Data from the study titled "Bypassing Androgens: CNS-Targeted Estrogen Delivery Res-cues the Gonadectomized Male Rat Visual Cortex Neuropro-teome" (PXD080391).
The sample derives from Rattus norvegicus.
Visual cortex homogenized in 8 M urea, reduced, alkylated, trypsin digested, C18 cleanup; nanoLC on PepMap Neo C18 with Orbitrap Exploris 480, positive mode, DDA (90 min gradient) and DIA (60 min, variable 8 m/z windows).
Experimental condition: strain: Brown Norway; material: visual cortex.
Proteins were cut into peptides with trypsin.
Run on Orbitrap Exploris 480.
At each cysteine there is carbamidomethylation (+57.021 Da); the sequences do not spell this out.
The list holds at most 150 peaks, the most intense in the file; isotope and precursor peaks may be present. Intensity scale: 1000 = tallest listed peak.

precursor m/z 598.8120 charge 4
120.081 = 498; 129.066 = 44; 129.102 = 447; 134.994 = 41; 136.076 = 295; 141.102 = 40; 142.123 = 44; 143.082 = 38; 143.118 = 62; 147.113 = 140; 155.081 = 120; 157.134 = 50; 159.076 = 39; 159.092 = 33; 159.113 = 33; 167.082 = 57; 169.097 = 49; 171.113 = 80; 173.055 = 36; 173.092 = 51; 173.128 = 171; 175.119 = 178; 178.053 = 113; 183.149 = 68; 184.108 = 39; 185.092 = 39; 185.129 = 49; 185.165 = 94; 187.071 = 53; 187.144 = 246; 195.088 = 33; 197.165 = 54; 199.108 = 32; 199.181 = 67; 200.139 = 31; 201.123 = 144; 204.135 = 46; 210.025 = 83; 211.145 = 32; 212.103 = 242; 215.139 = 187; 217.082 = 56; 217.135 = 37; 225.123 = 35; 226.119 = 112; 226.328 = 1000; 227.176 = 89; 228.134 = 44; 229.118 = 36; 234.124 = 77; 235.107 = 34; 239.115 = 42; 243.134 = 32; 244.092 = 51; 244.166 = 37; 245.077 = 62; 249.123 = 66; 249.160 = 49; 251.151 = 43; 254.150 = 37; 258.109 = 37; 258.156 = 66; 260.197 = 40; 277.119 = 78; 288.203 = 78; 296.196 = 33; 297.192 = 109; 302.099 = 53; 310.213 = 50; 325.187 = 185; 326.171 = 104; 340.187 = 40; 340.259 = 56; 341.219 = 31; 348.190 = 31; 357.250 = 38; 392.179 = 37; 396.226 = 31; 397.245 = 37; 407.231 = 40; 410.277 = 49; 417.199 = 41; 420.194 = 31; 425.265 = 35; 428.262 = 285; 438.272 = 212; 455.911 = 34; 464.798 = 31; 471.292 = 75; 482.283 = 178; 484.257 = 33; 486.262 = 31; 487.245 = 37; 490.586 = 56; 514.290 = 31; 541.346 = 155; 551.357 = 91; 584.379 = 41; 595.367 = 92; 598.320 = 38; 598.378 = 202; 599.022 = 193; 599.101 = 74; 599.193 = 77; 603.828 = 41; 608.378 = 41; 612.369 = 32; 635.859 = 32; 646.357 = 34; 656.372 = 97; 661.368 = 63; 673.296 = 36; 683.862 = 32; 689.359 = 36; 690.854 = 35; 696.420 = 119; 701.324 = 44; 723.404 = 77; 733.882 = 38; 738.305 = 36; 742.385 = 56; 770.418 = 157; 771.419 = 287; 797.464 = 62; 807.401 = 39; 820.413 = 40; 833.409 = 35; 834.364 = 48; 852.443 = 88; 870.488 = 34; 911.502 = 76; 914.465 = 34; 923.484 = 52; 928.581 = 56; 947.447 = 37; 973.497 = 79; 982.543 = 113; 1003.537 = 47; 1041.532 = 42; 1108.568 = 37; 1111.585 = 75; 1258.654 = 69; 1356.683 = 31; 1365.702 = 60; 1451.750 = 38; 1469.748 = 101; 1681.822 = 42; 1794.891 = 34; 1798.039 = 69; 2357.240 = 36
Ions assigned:
- 175.119: y1
- 288.203: y2
- 425.265: y3
- 482.283: y4
- 595.367: y5
- 696.420: y6
- 797.464: y7
- 911.502: y8
- 982.543: y9
- 1111.585: y10
- 1258.654: y11
- 1469.748: y13
- 490.586: y13+++
- 155.081: b2
- 212.103: b3
- 325.187: b4
- 438.272: b5
- 551.357: b6
- 608.378: b7
- 723.404: b8
- 852.443: b9
- 923.484: b10
- 1451.750: y13-H2O
- 184.108: a3
- 297.192: a4
- 410.277: a5
- 228.134: GGL internal
- 302.099: GDE internal
- 340.259: LLL internal
- 341.219: GGLL internal
- 673.296: PNFEAN internal
- 120.081: F immonium
Candidate: PGGLLLGDEAPNFEANTTIGHIR
Confidence in the match: high
Molecular formula: C105H166N30O34 | Precursor error: +0.3 ppm | Backbone bonds with an ion: 20 of 22 | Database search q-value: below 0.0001 | Protein's organism: Rattus norvegicus | Precursor neutral mass: 2391.219 Da